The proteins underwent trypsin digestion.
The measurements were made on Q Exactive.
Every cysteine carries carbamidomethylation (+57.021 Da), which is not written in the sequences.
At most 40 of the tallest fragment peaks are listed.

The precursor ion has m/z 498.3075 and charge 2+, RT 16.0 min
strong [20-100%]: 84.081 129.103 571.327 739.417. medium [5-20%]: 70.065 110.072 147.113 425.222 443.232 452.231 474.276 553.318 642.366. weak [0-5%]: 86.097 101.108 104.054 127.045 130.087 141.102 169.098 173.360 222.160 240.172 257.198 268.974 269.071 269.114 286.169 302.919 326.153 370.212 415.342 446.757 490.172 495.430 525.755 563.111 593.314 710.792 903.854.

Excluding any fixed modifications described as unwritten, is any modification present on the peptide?
The answer is no.

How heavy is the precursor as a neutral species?
994.600 Da, obtained as 2 × (m/z − 1.00728).

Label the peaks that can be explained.
147.113 (y_1), 474.276 (y_4), 571.327 (y_5), 286.169 (y_5^2), 642.366 (y_6), 739.417 (y_7), 370.212 (y_7^2), 257.198 (b_2), 129.103 (y_1-H2O), 130.087 (y_1-NH3), 240.172 (b_2-NH3), 101.108 (a_1), 141.102 (internal-PA-CO), 169.098 (internal-PA), 326.153 (internal-PPM), 425.222 (internal-PPMV), 593.314 (internal-PAPPMV), 70.065 (immonium P), 84.081 (immonium K-NH3), 104.054 (immonium M)

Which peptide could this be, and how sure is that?
KKPAPPMVK
Match probability: 99%

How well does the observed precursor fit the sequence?
With a calculated m/z of 498.3072, the error comes to +0.7 ppm.

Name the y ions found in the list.
y1, y4, y5, y6 and y7.

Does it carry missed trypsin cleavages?
1 left uncut: after K1.